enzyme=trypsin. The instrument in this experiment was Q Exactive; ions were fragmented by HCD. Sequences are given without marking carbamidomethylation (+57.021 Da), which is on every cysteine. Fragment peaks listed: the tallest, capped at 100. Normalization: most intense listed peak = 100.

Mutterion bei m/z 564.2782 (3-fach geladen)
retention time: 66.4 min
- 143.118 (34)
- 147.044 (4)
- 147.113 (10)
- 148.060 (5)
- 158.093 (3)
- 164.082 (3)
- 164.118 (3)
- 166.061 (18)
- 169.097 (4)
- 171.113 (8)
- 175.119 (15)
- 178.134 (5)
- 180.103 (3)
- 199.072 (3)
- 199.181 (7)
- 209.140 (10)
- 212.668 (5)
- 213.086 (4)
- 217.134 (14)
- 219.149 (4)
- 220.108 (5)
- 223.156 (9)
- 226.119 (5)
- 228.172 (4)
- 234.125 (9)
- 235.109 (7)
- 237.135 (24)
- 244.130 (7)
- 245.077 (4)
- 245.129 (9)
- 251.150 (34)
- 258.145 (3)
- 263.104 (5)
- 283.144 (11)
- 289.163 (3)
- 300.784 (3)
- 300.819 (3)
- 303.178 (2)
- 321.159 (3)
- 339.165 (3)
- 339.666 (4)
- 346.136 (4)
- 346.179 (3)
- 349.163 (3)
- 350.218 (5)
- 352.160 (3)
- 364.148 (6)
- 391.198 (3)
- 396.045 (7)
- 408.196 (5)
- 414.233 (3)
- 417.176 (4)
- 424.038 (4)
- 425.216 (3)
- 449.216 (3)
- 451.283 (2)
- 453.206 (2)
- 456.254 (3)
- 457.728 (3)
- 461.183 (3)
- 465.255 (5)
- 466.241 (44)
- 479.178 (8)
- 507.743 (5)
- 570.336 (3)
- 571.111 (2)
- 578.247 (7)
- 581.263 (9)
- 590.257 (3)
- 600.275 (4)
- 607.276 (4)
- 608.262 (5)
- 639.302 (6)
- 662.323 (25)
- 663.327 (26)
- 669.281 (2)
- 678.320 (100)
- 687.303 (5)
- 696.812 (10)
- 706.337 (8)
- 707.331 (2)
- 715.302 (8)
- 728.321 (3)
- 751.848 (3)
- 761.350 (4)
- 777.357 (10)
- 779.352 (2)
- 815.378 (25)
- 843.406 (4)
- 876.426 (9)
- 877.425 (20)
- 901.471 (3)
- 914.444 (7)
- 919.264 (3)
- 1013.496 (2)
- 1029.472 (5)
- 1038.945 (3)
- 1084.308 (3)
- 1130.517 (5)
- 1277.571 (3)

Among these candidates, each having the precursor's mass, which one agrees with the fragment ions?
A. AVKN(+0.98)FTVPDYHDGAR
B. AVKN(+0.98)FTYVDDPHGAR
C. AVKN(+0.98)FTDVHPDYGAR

Final answer: C, AVKN(+0.98)FTDVHPDYGAR. Number of matched b and y ions: 10 for A, 9 for B and 18 for C.

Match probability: 0.98
Ions assigned: 175.12 (y1); 303.18 (y3); 466.24 (y4); 581.26 (y5); 678.32 (y6); 339.67 (y6^2); 815.38 (y7); 408.20 (y7^2); 914.44 (y8); 457.73 (y8^2); 1029.47 (y9); 1130.52 (y10); 1277.57 (y11); 639.30 (y11^2); 696.81 (y12^2); 171.11 (b2); 414.23 (b4); 1013.50 (b9); 158.09 (y1-NH3); 449.22 (y4-NH3); 751.85 (y13-H2O^2); 143.12 (a2); 352.16 (int(DVH)); 364.15 (int(N(+0.98)FT)); 391.20 (int(KN(+0.98)F)); 453.21 (int(TDVH)); 479.18 (int(N(+0.98)FTD))